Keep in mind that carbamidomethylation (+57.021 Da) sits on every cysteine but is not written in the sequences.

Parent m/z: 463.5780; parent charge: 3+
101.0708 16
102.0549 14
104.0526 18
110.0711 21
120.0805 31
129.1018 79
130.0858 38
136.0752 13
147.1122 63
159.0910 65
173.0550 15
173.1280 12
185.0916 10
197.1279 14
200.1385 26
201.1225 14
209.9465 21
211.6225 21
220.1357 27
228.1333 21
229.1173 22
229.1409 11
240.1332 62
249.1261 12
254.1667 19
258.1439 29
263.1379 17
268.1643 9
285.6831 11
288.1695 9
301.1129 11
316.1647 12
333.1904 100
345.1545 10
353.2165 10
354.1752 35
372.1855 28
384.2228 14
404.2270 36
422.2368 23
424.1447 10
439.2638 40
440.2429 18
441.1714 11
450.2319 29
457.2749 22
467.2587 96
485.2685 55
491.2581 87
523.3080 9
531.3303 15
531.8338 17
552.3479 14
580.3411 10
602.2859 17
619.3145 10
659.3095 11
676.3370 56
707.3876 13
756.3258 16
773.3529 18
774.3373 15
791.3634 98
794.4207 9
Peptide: EKNILDGQSAWK (confident)
Chemical formula: C61H97N17O20 | Error: +1.9 ppm | Matched intensity: 69% | Cleavages seen: 10 of 11 | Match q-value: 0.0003 | From protein: Major antigen-like (LOC116302485, A0A6P8ILG1) | Location: 2093-2104 | Order not shown by the fragments: E1-K2
Peaks accounted for:
  101.0708 Imm-Q
  102.0549 a1
  129.1018 y1-H2O
  130.0858 y1-NH3
  147.1122 y1
  159.0910 Imm-W
  173.0550 int DG
  200.1385 int NI-CO
  201.1225 int LD-CO
  228.1333 int NI
  229.1173 int LD
  240.1332 b2-H2O
  258.1439 b2
  301.1129 int DGQ
  316.1647 y2-NH3
  333.1904 y2
  345.1545 int SAW
  354.1752 b3-H2O
  372.1855 b3
  404.2270 y3
  457.2749 a4
  467.2587 b4-H2O
  485.2685 b4
  491.2581 y4
  580.3411 b5-H2O
  602.2859 y5-NH3
  619.3145 y5
  659.3095 y6-NH3
  676.3370 y6
  773.3529 y7-H2O
  774.3373 y7-NH3
  791.3634 y7

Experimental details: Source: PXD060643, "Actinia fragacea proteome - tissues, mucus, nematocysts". The sample was taken from Actinia fragacea. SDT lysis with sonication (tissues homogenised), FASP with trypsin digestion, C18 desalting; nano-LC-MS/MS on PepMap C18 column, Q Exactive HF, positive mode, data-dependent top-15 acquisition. Experimental condition: extract: SDT buffer protein extract, trypsin digest. The protein sample was treated with trypsin for digestion. The experiment used Q Exactive HF as its mass spectrometer.